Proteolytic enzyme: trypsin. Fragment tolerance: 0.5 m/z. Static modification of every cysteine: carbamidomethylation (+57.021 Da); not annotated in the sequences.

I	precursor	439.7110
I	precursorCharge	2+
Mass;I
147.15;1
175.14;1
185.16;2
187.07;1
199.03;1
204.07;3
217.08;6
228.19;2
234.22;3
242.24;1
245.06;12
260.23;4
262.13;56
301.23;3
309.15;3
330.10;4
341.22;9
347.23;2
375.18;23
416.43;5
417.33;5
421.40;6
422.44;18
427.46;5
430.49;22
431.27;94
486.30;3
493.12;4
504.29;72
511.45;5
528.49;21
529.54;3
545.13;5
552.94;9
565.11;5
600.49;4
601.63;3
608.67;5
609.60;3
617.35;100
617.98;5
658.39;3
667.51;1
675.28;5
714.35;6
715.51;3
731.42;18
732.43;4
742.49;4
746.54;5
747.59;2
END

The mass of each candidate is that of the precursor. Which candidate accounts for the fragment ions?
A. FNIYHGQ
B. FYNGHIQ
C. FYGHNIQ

Answer: A
b and y ions that find a matching peak: 10 for A, 4 for B and 5 for C.

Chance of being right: 99%
Fragment annotation: 147.15 (y1), 204.07 (y2), 341.22 (y3), 504.29 (y4), 617.35 (y5), 309.15 (y5++), 731.42 (y6), 262.13 (b2), 375.18 (b3), 675.28 (b5), 732.43 (b6), 245.06 (b2-NH3), 658.39 (b5-NH3), 234.22 (a2), 347.23 (a3), 430.49 (precursor-H2O++)